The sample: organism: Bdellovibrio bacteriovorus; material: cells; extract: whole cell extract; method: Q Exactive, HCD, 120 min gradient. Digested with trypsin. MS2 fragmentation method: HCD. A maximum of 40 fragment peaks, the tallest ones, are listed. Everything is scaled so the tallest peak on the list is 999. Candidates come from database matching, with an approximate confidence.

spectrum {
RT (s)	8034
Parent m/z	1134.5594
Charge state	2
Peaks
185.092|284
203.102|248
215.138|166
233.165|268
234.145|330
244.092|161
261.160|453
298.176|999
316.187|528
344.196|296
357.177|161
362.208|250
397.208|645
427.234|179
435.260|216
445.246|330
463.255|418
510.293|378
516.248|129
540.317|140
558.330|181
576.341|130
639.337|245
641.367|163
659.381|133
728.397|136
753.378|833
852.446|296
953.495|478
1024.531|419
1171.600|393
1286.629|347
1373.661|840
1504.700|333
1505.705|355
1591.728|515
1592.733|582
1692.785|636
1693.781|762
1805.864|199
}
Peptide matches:
- TTIFLTSMSDFATVNEIYSK - secure, 99%
PTMs: none
Theoretical neutral mass: 2267.1032 Da
Precursor error: +0.5 ppm
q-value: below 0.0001
Fragment annotation:
185.092 b2-H2O
203.102 b2
215.138 internal TI
233.165 internal IF-CO
234.145 y2
244.092 internal NE
261.160 internal IF
298.176 b3-H2O
316.187 b3
344.196 internal TIF-H2O
357.177 internal NEI
362.208 internal TIF
397.208 y3
435.260 a4
445.246 b4-H2O
463.255 b4
510.293 y4
558.330 b5-H2O
576.341 b5
639.337 y5
659.381 b6-H2O
753.378 y6
852.446 y7
953.495 y8
1024.531 y9
1171.600 y10
1286.629 y11
1373.661 y12
1504.700 y13
1505.705 y13 iso1
1591.728 y14
1592.733 y14 iso1
1692.785 y15
1693.781 y15 iso1
1805.864 y16